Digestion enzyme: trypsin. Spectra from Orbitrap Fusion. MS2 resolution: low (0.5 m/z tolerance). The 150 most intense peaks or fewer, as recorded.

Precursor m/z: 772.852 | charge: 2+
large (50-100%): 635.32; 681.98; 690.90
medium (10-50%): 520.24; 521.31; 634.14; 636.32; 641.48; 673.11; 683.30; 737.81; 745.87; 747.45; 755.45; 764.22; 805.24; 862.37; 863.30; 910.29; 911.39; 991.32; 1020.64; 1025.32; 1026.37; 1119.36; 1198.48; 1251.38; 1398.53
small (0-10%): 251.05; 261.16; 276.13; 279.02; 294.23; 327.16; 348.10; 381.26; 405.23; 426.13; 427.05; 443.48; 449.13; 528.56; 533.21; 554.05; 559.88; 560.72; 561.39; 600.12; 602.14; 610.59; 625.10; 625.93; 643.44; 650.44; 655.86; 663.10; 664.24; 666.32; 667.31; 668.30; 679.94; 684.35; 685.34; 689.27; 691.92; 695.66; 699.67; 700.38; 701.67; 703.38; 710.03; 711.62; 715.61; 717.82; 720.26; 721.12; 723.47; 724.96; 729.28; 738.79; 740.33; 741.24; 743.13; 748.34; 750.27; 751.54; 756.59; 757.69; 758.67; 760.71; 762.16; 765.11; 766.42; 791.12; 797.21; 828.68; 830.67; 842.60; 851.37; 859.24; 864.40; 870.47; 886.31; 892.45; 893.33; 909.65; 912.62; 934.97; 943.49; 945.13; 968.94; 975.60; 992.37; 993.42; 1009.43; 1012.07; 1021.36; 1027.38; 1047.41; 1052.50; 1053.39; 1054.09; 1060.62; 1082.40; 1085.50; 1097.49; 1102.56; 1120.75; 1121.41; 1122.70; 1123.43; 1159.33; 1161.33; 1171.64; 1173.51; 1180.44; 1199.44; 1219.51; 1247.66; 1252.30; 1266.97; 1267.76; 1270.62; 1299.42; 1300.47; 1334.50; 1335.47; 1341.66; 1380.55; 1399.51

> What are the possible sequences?
DYFQEGGIDPEFK (secure)

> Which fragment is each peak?
- 635.32: y_5+
- 910.29: b_8+
- 520.24: y_4+
- 1025.32: b_9+
- 634.14: y_11++
- 862.37: y_8+
- 683.30: b_5+
- 1026.37: b_9+ 13C
- 521.31: y_4+ 13C
- 991.32: y_9+
- 911.39: b_8+ 13C
- 863.30: y_8+ 13C
- 636.32: y_5+ 13C
- 805.24: y_7+
- 1119.36: y_10+
- 1398.53: b_12+
- 1251.38: b_11+
- 715.61: y_12++
- 893.33: b_8-NH3+
- 892.45: b_8-H2O+
- 992.37: y_9+ 13C
- 684.35: b_5+ 13C
- 426.13: b_3+
- 1252.30: b_11+ 13C
- 294.23: y_2+
- 740.33: b_6+
- 797.21: b_7+
- 554.05: b_4+
- 279.02: b_2+
- 251.05: a_2+
- 741.24: b_6+ 13C
- 1399.51: b_12+ 13C
- 1380.55: b_12-H2O+

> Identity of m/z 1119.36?
The peak at m/z 1119.36 is assigned to y_10+, which represents the last 10 residues (QEGGIDPEFK), charge 1+.

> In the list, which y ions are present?
y2, y4, y5, y7, y8, y9, y10, y11 and y12.